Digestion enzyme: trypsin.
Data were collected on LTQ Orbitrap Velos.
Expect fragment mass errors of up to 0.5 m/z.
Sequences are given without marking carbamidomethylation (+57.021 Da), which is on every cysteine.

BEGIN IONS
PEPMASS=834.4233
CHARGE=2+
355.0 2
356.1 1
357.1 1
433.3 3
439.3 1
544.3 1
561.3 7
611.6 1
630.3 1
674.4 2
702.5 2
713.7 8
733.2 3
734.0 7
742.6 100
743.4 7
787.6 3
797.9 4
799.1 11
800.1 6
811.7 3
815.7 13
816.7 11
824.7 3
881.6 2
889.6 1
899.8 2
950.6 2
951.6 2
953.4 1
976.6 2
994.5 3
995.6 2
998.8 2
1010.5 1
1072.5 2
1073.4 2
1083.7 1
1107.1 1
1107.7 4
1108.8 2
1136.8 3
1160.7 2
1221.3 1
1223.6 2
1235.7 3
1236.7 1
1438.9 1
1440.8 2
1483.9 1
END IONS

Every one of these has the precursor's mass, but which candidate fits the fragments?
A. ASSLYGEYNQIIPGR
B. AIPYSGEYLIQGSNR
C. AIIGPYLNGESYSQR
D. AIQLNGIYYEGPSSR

Choice B (AIPYSGEYLIQGSNR). The counts of b and y ions that match are 2 for A, 14 for B, 5 for C and 3 for D.

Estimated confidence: 99%
Matched peaks: 433.3 y4, 674.4 y6, 742.6 y13^2+, 787.6 y7, 799.1 y14^2+, 881.6 b8, 950.6 y8, 994.5 b9, 995.6 b9 isotope, 1107.7 b10, 1108.8 b10 isotope, 1136.8 y10, 1223.6 y11, 1235.7 b11, 1236.7 b11 isotope